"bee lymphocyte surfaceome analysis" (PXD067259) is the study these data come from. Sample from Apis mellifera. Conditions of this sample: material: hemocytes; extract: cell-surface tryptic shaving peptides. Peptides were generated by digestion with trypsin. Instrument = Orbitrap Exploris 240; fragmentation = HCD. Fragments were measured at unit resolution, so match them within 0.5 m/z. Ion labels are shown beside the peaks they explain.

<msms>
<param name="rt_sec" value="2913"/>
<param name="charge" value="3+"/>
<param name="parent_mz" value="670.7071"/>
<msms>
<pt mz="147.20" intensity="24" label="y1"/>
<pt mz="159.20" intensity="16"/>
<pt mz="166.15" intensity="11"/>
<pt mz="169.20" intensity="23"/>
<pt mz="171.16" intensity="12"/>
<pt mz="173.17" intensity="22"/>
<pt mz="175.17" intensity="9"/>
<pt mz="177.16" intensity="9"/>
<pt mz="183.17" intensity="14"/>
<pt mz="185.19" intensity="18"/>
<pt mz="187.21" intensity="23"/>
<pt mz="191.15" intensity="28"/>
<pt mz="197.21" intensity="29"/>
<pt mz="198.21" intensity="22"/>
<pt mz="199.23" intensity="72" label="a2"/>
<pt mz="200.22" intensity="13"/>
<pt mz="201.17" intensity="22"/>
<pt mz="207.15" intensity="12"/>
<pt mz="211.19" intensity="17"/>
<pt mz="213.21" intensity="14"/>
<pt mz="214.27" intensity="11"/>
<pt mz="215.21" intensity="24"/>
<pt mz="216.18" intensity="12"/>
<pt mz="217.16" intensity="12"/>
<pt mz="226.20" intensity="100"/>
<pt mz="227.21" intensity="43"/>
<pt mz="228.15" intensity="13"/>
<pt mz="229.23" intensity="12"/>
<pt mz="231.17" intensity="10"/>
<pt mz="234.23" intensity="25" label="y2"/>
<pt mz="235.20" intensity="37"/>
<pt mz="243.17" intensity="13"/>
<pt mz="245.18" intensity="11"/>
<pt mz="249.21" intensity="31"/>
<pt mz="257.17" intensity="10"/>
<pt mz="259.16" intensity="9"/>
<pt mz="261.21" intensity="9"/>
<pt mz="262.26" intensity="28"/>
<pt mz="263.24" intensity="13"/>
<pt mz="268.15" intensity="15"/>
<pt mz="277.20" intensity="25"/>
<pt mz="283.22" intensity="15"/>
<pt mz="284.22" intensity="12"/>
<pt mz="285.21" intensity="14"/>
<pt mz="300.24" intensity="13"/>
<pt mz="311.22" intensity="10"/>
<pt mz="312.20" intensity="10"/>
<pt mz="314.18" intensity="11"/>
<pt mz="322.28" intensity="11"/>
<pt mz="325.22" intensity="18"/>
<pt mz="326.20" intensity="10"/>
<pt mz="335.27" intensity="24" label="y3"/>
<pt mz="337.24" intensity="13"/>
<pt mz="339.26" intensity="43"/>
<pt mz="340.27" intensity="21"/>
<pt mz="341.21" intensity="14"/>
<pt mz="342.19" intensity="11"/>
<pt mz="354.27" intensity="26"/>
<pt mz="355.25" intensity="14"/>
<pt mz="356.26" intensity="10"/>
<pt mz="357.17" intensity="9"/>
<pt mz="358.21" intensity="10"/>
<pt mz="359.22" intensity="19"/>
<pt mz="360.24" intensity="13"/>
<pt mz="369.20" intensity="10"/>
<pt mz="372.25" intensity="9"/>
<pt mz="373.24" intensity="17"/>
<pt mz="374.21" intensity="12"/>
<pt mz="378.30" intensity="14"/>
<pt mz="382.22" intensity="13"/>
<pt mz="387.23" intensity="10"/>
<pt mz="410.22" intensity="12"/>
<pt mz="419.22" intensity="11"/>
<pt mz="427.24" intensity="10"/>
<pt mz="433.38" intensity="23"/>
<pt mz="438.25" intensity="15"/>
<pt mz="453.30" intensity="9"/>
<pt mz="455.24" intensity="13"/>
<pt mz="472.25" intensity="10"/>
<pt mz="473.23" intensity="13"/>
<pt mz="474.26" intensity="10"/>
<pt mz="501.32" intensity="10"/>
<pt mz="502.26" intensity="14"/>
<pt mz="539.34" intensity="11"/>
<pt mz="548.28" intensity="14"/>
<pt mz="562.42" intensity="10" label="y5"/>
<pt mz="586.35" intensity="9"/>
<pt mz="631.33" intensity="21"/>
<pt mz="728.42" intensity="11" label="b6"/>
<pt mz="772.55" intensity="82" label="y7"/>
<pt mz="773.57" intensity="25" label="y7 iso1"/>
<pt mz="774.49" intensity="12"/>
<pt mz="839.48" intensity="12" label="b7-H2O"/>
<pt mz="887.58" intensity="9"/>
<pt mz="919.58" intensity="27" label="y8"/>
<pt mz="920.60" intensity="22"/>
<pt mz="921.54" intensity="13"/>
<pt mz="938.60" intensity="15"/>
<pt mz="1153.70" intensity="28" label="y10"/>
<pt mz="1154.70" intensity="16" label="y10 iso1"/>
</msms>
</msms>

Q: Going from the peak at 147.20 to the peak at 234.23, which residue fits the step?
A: The distance between the peaks is 87.03, which fits the residue mass of serine (S), 87.03.

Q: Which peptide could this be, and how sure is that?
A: {"LLPQLYEPHFPLNITSK": "99%"}

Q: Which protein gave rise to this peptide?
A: RNA (guanine-9-)-methyltransferase domain-containing protein 1 (LOC100577673, A0A7M7GUJ3), residues 244 to 260.

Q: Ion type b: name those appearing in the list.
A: b6.

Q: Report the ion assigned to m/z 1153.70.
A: Peak at m/z 1153.70, assigned y10: the last 10 residues (PHFPLNITSK), charge 1+.

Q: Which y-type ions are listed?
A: y1, y2, y3, y5, y7, y8 and y10.